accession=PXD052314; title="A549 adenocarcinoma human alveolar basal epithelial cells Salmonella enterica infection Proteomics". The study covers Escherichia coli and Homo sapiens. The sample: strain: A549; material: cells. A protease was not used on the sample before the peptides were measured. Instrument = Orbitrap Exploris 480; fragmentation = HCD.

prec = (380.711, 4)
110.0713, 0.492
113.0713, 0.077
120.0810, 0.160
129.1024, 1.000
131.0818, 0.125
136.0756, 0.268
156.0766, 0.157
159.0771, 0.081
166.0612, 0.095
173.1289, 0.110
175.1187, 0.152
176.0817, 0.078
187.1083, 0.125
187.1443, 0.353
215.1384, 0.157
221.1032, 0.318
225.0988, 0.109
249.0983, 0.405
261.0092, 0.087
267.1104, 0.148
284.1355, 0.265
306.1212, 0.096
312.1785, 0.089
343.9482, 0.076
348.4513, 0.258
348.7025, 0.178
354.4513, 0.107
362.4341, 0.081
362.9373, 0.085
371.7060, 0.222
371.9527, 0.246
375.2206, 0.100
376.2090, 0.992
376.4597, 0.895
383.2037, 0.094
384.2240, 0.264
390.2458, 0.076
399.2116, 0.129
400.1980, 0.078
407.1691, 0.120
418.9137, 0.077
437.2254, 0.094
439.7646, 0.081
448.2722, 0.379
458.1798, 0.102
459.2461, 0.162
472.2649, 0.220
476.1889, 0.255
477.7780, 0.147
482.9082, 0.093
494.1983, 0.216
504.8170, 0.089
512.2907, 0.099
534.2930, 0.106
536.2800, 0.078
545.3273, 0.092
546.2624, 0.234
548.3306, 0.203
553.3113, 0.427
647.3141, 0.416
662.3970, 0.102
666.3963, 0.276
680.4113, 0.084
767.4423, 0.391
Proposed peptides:
- EHGTSLKTLYRKS	99%
Modified residues: none
Bonds covered: 10 of 12
Taxon: Homo sapiens
Precursor neutral mass: 1518.815 Da
Residues the ladder does not order: G3-T4, R11-K12
Annotated peaks:
* 390.2458 = y_3
* 553.3113 = y_4
* 666.3963 = y_5
* 767.4423 = y_6
* 384.2240 = y_6(2+)
* 448.2722 = y_7(2+)
* 504.8170 = y_8(2+)
* 548.3306 = y_9(2+)
* 348.4513 = y_12(4+)
* 267.1104 = b_2
* 472.2649 = b_12(3+)
* 536.2800 = y_4-17
* 375.2206 = y_6-18(2+)
* 439.7646 = y_7-17(2+)
* 249.0983 = b_2-18
* 306.1212 = b_3-18
* 407.1691 = b_4-18
* 494.1983 = b_5-18
* 376.2090 = p-18(4+)
* 376.4597 = p-17(4+)
* 131.0818 = int(GT-28)
* 159.0771 = int(GT)
* 187.1443 = int(TL-28)
* 215.1384 = int(TL)
* 110.0713 = imm. H
* 136.0756 = imm. Y
* 348.7025 = y_12(4+) 13C